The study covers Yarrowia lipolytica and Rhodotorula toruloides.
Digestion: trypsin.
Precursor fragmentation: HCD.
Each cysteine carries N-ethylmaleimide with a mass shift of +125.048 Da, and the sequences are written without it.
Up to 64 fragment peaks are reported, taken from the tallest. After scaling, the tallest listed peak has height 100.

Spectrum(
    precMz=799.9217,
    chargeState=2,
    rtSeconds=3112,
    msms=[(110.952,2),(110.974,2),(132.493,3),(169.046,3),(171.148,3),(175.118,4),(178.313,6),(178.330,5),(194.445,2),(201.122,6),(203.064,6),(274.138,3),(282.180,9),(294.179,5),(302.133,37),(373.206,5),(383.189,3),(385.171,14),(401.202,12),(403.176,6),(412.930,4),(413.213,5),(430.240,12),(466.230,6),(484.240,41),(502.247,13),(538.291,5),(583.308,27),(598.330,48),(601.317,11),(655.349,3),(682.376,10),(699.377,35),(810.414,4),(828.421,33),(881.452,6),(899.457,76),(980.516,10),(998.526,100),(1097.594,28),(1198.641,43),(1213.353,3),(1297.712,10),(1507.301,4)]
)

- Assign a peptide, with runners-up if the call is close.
  - SDVVTVVAETPAPSAR (99%)

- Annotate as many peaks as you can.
  m/z 175.118: y1
m/z 201.122: VT internal
m/z 203.064: b2
m/z 274.138: a3
m/z 302.133: b3
m/z 373.206: a4
m/z 383.189: b4-H2O
m/z 401.202: b4
m/z 413.213: y4-NH3
m/z 430.240: y4
m/z 484.240: b5-H2O
m/z 502.247: b5
m/z 583.308: b6-H2O
m/z 598.330: y6
m/z 601.317: b6
m/z 682.376: b7-H2O
m/z 699.377: y7
m/z 810.414: y8-H2O
m/z 828.421: y8
m/z 881.452: y9-H2O
m/z 899.457: y9
m/z 980.516: y10-H2O
m/z 998.526: y10
m/z 1097.594: y11
m/z 1198.641: y12
m/z 1297.712: y13

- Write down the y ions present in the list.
  y1, y4, y6, y7, y8, y9, y10, y11, y12 and y13.

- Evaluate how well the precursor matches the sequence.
  Calculation gives m/z 799.9229, hence an error of -1.4 ppm.

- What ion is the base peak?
  mz=998.526; ion=y10; description=the last 10 residues (VAETPAPSAR), charge 1+

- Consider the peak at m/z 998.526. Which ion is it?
  m/z 998.526 is identified as y10, representing the last 10 residues (VAETPAPSAR), charge 1+.